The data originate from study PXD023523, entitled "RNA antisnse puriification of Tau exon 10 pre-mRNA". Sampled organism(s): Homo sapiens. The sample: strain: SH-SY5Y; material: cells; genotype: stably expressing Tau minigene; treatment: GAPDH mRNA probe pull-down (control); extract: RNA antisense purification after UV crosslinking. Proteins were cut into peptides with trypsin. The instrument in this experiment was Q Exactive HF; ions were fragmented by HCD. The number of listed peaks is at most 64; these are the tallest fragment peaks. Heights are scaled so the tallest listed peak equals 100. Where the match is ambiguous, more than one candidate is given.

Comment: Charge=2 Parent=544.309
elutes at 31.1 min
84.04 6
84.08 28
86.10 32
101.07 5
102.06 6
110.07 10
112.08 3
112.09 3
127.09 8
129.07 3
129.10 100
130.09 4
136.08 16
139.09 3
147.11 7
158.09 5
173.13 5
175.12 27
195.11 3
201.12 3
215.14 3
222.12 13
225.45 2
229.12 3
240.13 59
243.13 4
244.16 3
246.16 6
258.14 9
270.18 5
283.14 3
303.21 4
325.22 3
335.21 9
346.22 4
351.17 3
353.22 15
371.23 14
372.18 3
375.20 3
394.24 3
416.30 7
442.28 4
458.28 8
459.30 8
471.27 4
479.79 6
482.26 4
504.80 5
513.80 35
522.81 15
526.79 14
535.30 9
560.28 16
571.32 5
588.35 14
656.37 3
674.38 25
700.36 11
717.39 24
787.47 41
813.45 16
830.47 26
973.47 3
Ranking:
* EKLEELK(+43.01)R - 0.85
Modified residues: carbamylation on K7
Elemental formula: C46H82N14O16
Matched intensity: 47%
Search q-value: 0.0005
Protein match: Putative RNA-binding protein Luc7-like 2 (LUC7L2, Q9Y383)
Protein's organism: Homo sapiens
Observed mass: 1086.603 Da
Matched peaks:
240.13,b2-18
86.10,imm L/I
84.08,imm K-17
175.12,y1
830.47,y6
717.39,y5
813.45,y6-17
353.22,b3-18
588.35,y4
371.23,b3
700.36,y5-17
535.30,prec-18(2+)
258.14,b2
459.30,y3
102.06,a1
84.04,imm E-18
479.79,y7(2+)
158.09,y1-17
571.32,y4-17
471.27,y7-17(2+)
243.13,internal LE
346.22,y2
482.26,b4-18
442.28,y3-17
215.14,internal LE-28
112.09,imm R-17
372.18,internal LEE